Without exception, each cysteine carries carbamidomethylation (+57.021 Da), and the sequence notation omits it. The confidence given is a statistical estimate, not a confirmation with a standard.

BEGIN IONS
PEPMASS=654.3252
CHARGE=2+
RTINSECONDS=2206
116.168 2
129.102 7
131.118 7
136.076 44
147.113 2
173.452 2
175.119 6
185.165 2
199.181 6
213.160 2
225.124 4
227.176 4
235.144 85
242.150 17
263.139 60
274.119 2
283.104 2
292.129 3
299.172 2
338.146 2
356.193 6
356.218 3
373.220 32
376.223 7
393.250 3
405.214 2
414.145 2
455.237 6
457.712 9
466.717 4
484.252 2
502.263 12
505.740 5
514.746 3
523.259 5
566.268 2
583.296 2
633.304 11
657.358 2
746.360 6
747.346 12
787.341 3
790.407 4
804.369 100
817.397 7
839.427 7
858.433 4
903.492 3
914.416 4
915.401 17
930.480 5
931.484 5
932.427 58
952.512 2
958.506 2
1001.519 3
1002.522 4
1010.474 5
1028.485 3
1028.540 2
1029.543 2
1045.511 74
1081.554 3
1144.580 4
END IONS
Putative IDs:
- YVLQGNMEPTR (prob. 99%)
Mods: none
Molecular formula: C56H90N16O18S
Mass error: +1.4 ppm
Intensity explained: 82%
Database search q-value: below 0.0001
Identified fragments: 136.08 = Y immonium | 175.12 = y(1) | 185.17 = internal VL-CO | 213.16 = internal VL | 235.14 = a(2) | 242.15 = internal LQ | 263.14 = b(2) | 299.17 = internal LQG | 356.19 = y(3)-NH3 | 373.22 = y(3) | 376.22 = b(3) | 457.71 = y(8)-H2O++ | 466.72 = y(8)++ | 484.25 = y(4)-H2O | 502.26 = y(4) | 514.75 = y(9)-NH3++ | 523.26 = y(9)++ | 633.30 = y(5) | 747.35 = y(6) | 787.34 = y(7)-NH3 | 804.37 = y(7) | 914.42 = y(8)-H2O | 915.40 = y(8)-NH3 | 932.43 = y(8) | 1028.49 = y(9)-NH3 | 1045.51 = y(9) | 1144.58 = y(10)

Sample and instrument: Species in the dataset: Sulfurospirillum multivorans and Sulfurospirillum cavolei NBRC 109482. Conditions of this sample: material: cells; extract: crude extract, short SDS gel cleanup. Cleavage enzyme: trypsin. Instrument = Orbitrap Fusion; fragmentation = HCD.